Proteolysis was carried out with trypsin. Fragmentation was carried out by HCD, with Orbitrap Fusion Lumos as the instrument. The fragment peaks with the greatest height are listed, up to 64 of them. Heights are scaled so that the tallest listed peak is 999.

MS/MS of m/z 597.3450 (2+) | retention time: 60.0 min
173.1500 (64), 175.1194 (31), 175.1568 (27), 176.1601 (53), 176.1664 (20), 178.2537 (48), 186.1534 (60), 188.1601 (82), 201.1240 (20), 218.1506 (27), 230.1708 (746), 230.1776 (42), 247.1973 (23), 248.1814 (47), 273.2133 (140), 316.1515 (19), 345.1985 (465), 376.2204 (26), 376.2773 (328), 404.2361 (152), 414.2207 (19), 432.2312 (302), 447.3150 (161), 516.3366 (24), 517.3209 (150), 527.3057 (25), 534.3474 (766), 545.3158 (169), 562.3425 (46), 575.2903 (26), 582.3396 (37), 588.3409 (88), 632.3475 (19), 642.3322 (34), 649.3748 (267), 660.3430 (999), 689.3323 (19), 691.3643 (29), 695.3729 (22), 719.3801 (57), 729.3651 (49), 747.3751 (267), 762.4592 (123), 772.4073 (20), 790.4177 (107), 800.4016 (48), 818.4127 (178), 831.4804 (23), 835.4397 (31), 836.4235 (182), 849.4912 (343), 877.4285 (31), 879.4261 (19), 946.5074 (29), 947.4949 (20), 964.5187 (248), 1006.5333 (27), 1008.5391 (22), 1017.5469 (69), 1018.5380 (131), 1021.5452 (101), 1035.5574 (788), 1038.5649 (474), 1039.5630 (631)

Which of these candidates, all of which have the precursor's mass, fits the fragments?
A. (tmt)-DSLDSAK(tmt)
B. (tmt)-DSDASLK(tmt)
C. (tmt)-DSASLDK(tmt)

Answer: A ((tmt)-DSLDSAK(tmt)). The b and y ions that match come to 12 for A, 6 for B and 6 for C.

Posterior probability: 99%
Labelled peaks:
201.1240 → int SL
230.1708 → cleaved tag
316.1515 → int SLD
345.1985 → b(1)
376.2773 → y(1)
404.2361 → a(2)
414.2207 → b(2)-18
432.2312 → b(2)
447.3150 → y(2)
516.3366 → y(3)-18
517.3209 → a(3)
527.3057 → b(3)-18
534.3474 → y(3)
545.3158 → b(3)
588.3409 → precursor-18^2
632.3475 → y(4)-17
642.3322 → b(4)-18
649.3748 → y(4)
660.3430 → b(4)
719.3801 → a(5)
729.3651 → b(5)-18
747.3751 → b(5)
762.4592 → y(5)
790.4177 → a(6)
800.4016 → b(6)-18
818.4127 → b(6)
831.4804 → y(6)-18
849.4912 → y(6)